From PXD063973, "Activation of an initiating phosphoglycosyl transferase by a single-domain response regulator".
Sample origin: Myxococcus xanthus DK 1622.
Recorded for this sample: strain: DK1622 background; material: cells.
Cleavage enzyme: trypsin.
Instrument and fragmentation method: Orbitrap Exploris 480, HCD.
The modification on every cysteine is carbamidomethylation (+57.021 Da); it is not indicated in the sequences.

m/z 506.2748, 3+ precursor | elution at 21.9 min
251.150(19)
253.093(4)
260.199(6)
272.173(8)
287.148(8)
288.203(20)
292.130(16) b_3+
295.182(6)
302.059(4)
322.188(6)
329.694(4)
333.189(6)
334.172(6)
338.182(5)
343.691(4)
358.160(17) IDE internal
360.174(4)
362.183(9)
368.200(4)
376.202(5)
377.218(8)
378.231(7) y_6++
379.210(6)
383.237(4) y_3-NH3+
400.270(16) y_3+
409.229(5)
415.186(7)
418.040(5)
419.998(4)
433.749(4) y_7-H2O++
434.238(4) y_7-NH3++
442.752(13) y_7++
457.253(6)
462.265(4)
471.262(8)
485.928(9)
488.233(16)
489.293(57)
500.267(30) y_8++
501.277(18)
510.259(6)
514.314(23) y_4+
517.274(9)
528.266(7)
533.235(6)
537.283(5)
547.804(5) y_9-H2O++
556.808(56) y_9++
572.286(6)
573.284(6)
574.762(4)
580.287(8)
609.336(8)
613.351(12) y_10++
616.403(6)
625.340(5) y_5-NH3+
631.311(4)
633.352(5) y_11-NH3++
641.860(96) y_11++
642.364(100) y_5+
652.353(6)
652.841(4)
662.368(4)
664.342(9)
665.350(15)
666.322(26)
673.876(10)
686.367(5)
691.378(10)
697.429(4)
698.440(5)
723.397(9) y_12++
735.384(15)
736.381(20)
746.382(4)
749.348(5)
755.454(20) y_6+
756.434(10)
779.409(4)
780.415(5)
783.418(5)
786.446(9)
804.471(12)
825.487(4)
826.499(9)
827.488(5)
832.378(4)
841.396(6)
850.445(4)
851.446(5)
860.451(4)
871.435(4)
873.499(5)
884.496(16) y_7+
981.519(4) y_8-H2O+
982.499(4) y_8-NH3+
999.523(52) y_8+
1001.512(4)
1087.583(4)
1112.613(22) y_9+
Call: AYGIIDEIQNPRK 99%
PTMs: none | Chemical formula: C67H109N19O21 | Share of listed intensity explained: 47% | Bond coverage: 10 of 12 | Protein: ATP-dependent Clp protease proteolytic subunit 1 (clpP1, Q1DAT0) | Location: 184-196 | Taxon: Myxococcus xanthus | Neutral mass: 1515.803 Da
Another precursor seems to contribute: SLHAQEIAFNDIR (3+, m/z 505.26): y_2+ 288.203, b_3+ 338.182, y_4+ 517.274, b_5+ 537.283, y_5+ 664.342, b_6+ 666.322, y_6+ 735.384, b_7+ 779.409, b_8+ 850.445